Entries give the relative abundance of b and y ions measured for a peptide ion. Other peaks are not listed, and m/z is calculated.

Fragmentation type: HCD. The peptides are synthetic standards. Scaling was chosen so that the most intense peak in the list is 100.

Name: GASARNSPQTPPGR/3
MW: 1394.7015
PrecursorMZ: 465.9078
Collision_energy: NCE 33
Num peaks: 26
129.066 17 b2+
175.119 10 y1+
213.627 20 y4++
216.098 3 b3+
232.140 2 y2+
264.150 2 y5++
322.659 4 b7++
329.193 32 y3+
371.186 15 b8++
376.706 3 y7++
426.246 100 y4+
435.215 6 b9++
443.236 3 b5+
485.739 2 b10++
527.294 45 y5+
555.294 7 y10++
557.279 6 b6+
590.813 8 y11++
634.329 47 y12++
644.311 32 b7+
655.352 8 y6+
741.364 7 b8+
752.405 6 y7+
869.422 10 b9+
953.480 2 y9+
970.470 4 b10+

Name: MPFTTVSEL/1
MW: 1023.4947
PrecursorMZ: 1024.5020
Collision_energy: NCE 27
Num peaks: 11
229.101 16 b2+
261.145 2 y2+
348.177 19 y3+
376.169 60 b3+
477.217 71 b4+
578.264 76 b5+
649.340 78 y6+
677.333 100 b6+
764.365 43 b7+
796.409 3 y7+
893.407 55 b8+

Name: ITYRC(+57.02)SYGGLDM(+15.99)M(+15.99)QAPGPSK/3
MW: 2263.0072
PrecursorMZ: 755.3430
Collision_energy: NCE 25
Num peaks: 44
147.113 5 y1+
215.139 3 b2+
234.145 2 y2+
331.198 10 y3+
388.219 7 y4+
416.205 2 y8++
485.272 100 y5+
489.723 13 y9++
529.740 5 b9++
534.303 3 b4+
547.236 15 y10++
556.309 20 y6+
586.282 4 b10++
603.778 5 y11++
632.289 2 y12++
643.795 11 b11++
660.800 6 y13++
684.367 12 y7+
694.334 2 b5+
717.313 9 b12++
742.331 2 y14++
781.366 5 b6+
790.831 6 b13++
831.403 11 y8+
854.860 17 b14++
890.379 49 b15++
938.905 3 b16++
943.913 3 y17++
944.429 16 b7+
967.416 5 b17++
978.438 8 y9+
1001.451 9 b8+
1025.445 11 y18++
1058.472 21 b9+
1059.458 9 b19++
1075.969 7 y19++
1093.465 15 y10+
1171.556 19 b10+
1206.549 2 y11+
1286.583 12 b11+
1320.592 2 y13+
1433.619 2 b12+
1580.654 1 b13+
1779.750 1 b15+

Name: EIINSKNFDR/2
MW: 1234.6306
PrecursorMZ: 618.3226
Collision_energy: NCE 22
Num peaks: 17
175.119 27 y1+
243.134 37 b2+
290.146 4 y2+
356.218 10 b3+
437.214 4 y3+
440.717 21 y7++
470.261 7 b4+
497.259 100 y8++
551.257 20 y4+
553.801 26 y9++
557.293 7 b5+
679.352 16 y5+
685.388 3 b6+
766.384 27 y6+
880.427 53 y7+
993.511 36 y8+
1061.526 22 b9+

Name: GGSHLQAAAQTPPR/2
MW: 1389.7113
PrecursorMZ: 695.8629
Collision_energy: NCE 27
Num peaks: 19
175.119 6 y1+
339.141 35 b4+
369.224 52 y3+
452.225 53 b5+
470.272 18 y4+
580.284 30 b6+
595.325 24 y11++
598.331 12 y5+
638.841 12 y12++
651.321 29 b7+
669.368 20 y6+
722.358 18 b8+
740.405 38 y7+
793.395 5 b9+
811.442 60 y8+
921.454 14 b10+
939.501 100 y9+
1022.501 29 b11+
1052.585 40 y10+

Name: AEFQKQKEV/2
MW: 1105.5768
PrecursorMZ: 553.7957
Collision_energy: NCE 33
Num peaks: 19
118.086 7 y1+
201.087 100 b2+
247.129 7 y2+
348.155 14 b3+
375.224 28 y3+
430.735 4 b7++
453.756 60 y7++
476.214 10 b4+
495.256 54 b8++
503.282 12 y4+
518.277 15 y8++
604.309 7 b5+
631.377 47 y5+
732.367 23 b6+
759.436 22 y6+
860.462 12 b7+
906.504 48 y7+
989.505 5 b8+
1035.547 4 y8+

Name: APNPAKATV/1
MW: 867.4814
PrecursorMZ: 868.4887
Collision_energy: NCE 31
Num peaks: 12
169.097 18 b2+
283.140 35 b3+
380.193 31 b4+
418.266 44 y4+
451.230 54 b5+
489.303 5 y5+
579.325 57 b6+
586.356 100 y6+
650.362 54 b7+
700.399 12 y7+
751.410 34 b8+
797.452 10 y8+

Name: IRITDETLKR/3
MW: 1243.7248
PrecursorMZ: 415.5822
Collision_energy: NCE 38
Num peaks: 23
152.111 1 y2++
175.119 79 y1+
208.653 8 y3++
242.666 2 b4++
259.176 9 y4++
270.192 34 b2+
300.179 2 b5++
303.214 64 y2+
323.698 1 y5++
381.211 1 y6++
383.277 9 b3+
416.298 61 y3+
431.735 1 y7++
484.324 10 b4+
517.346 39 y4+
535.814 1 b9++
566.328 3 y9++
599.351 100 b5+
646.388 8 y5+
728.394 20 b6+
761.415 5 y6+
829.441 3 b7+
862.463 3 y7+

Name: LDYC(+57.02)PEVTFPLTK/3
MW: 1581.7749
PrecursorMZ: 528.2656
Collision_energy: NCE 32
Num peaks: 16
147.113 52 y1+
229.118 54 b2+
229.652 25 y4++
248.160 11 y2+
303.186 8 y5++
392.182 45 b3+
403.245 4 y7++
458.297 70 y4+
552.212 100 b4+
605.366 15 y5+
706.413 44 y6+
778.308 51 b6+
805.482 28 y7+
877.376 8 b7+
978.424 5 b8+
1031.577 13 y9+

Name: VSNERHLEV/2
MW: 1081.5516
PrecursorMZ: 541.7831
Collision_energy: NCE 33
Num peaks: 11
187.108 22 b2+
362.180 56 b6++
418.722 27 b7++
483.244 85 b8++
492.249 42 y8++
586.294 19 b5+
653.373 23 y5+
723.353 100 b6+
836.437 33 b7+
896.458 52 y7+
983.490 84 y8+

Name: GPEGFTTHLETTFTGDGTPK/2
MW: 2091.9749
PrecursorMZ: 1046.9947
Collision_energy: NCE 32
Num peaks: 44
147.113 11 y1+
155.081 7 b2+
244.166 100 y2+
284.124 11 b3+
341.146 4 b4+
345.213 5 y3+
402.235 18 y4+
488.214 6 b5+
517.262 4 y5+
574.283 11 y6+
585.775 1 b11++
589.262 4 b6+
675.331 10 y7+
690.309 3 b7+
702.344 5 y13++
709.833 1 b13++
752.868 2 y14++
803.391 6 y15++
822.399 8 y8+
827.368 16 b8+
846.381 1 b16++
874.892 1 b17++
876.926 3 y16++
905.436 13 y17++
923.447 8 y9+
940.452 19 b9+
969.958 2 y18++
1018.484 3 y19++
1024.495 13 y10+
1069.495 12 b10+
1153.537 20 y11+
1170.543 6 b11+
1266.621 18 y12+
1271.590 5 b12+
1403.680 13 y13+
1418.659 4 b13+
1504.728 8 y14+
1519.706 3 b14+
1576.728 1 b15+
1605.776 6 y15+
1691.755 8 b16+
1748.776 3 b17+
1809.865 1 y17+
1849.824 7 b18+

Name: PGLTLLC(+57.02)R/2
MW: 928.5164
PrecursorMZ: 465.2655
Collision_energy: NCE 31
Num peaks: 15
155.081 73 b2+
175.119 10 y1+
268.166 22 b3+
281.163 1 y4++
331.686 1 y5++
335.150 10 y2+
369.213 6 b4+
388.228 1 y6++
448.234 28 y3+
482.297 3 b5+
561.318 37 y4+
595.381 1 b6+
662.365 82 y5+
775.449 34 y6+
832.471 100 y7+

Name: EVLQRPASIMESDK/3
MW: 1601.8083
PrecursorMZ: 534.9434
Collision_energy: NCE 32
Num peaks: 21
147.113 14 y1+
229.118 12 b2+
262.140 12 y2+
305.131 4 y5++
349.172 28 y3+
361.673 2 y6++
405.189 1 y7++
478.214 21 y4+
489.234 3 y9++
567.285 43 y10++
609.255 48 y5+
631.314 67 y11++
671.345 2 b12++
687.856 100 y12++
722.339 7 y6+
737.390 5 y13++
809.371 10 y7+
880.408 3 y8+
977.461 8 y9+
994.568 1 b9+
1133.562 1 y10+